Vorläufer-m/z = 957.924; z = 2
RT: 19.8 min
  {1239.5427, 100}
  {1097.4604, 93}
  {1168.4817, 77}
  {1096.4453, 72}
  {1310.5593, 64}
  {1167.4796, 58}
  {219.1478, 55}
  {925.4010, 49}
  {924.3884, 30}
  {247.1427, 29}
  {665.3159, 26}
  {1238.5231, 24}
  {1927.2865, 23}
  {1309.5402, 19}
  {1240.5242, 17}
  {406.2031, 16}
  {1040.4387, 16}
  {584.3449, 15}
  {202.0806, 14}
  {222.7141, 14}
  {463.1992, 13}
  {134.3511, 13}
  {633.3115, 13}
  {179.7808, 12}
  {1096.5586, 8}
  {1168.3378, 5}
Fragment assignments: 406.20 y_4; 665.32 y_7 +TAS; 924.39 y_10 +GSD; 1096.45 y_12 +GD; 1167.48 y_13 +A; 1238.52 y_14 +A; 1309.54 y_15 +A; 247.14 b_2 +FV; 219.15 a_2; 1168.48 y_13+i
Peptide: FVSSNAAAAGDGSDTASSSGR [fairly high]
Modified residues: none
Monoisotopic mass: 1913.8351 Da
From protein: Uncharacterized protein (PHATRDRAFT_48661, B7G814)
Residues: 56-76

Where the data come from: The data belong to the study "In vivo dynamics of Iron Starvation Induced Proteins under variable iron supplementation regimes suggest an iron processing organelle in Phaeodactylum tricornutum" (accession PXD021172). The sample derives from Phaeodactylum tricornutum. Conditions of this sample: material: cells. The proteins underwent trypsin digestion. The mass spectrometer was Q Exactive Plus.